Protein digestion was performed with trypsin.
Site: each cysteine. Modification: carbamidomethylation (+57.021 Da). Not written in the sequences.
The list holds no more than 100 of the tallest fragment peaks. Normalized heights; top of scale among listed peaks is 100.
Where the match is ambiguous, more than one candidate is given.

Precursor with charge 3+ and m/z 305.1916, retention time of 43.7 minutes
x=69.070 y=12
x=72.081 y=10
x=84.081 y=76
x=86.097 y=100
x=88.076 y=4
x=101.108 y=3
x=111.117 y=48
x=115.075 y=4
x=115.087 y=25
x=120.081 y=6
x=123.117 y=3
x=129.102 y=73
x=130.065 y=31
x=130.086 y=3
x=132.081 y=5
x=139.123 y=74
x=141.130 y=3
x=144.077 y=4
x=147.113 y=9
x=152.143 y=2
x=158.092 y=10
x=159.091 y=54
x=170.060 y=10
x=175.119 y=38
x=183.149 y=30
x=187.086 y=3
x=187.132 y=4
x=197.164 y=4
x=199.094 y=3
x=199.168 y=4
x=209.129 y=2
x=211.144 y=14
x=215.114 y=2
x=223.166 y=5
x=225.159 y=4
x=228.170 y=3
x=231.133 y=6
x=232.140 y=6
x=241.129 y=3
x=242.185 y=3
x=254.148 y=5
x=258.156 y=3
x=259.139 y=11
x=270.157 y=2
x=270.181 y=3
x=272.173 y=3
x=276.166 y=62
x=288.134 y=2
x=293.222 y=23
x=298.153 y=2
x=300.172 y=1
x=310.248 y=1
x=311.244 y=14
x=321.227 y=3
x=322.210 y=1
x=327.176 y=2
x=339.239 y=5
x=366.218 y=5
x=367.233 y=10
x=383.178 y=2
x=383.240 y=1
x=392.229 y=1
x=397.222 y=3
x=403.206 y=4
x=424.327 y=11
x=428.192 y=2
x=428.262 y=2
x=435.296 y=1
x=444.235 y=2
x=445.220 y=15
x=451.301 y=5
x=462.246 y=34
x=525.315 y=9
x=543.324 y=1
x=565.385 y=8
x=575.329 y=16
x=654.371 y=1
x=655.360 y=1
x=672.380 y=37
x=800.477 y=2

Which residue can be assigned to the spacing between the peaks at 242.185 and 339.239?
The distance between the peaks is 97.054, which fits the residue mass of proline (P), 97.053.

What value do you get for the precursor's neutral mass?
912.553 Da, where the mass equals 3 times (m/z − 1.00728).

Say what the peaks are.
y1 = 175.119, y2 = 276.166, y3 = 462.246, y4 = 575.329, y5 = 672.380, y6 = 800.477, b2 = 242.185, b3 = 339.239, y1-NH3 = 158.092, y2-H2O = 258.156, y2-NH3 = 259.139, y3-H2O = 444.235, y3-NH3 = 445.220, y5-H2O = 654.371, y5-NH3 = 655.360, y6-NH3++ = 392.229, b2-NH3 = 225.159, b3-H2O = 321.227, b3-NH3 = 322.210, b4-NH3 = 435.296, a3 = 311.244, int. PL-CO = 183.149, int. PL = 211.144, int. LW-CO = 272.173, int. WT = 288.134, int. LW = 300.172, int. PLW = 397.222, int. KPLW = 525.315, K-NH3 immonium = 84.081, L/I immonium = 86.097, K immonium = 101.108, W immonium = 159.091

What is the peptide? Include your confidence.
{"LKPLWTR": "near certain"}

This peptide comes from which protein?
Putative heat shock protein (A0A3Q0KHG3), residues 279 to 285 (other genes whose proteins hold it: 1).